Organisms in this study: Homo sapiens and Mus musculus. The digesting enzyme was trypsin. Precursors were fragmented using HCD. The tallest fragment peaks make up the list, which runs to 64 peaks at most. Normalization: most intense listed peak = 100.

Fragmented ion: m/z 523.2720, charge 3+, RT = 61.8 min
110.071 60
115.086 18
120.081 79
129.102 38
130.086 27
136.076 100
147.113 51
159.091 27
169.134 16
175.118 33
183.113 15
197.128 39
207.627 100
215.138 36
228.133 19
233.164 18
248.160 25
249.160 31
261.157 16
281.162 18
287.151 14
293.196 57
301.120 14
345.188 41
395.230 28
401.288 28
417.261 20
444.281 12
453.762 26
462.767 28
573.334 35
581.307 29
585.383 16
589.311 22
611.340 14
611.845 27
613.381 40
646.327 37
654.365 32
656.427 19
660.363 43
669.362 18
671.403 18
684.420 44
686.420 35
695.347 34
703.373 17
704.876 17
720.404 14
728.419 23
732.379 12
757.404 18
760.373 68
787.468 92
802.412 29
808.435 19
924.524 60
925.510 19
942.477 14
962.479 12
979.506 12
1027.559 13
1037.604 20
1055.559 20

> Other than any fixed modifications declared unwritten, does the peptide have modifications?
No reportable modification.

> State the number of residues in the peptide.
It contains 13 residues.

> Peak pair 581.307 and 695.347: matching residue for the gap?
The match is asparagine (N): gap 114.040, residue mass 114.043.

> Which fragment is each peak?
y1 = 147.113, y2 = 248.160, y3 = 395.230, y4 = 581.307, y5 = 695.347, y6 = 808.435, y8 = 979.506, b3 = 345.188, b5 = 589.311, b6 = 646.327, b7 = 760.373, y1-H2O = 129.102, y1-NH3 = 130.086, y8-NH3 = 962.479, a7 = 732.379, immonium F = 120.081, immonium W = 159.091

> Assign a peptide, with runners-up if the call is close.
  TRSPFGNLNWFTK	99%

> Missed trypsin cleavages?
Count: 1. Location: after R2.

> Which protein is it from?
Anoctamin-6 (Ano6, Q6P9J9, Mus musculus), residues 155 to 167.

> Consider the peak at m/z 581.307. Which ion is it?
The signal at m/z 581.307 is annotated y4: the last 4 residues (WFTK), charge 1+.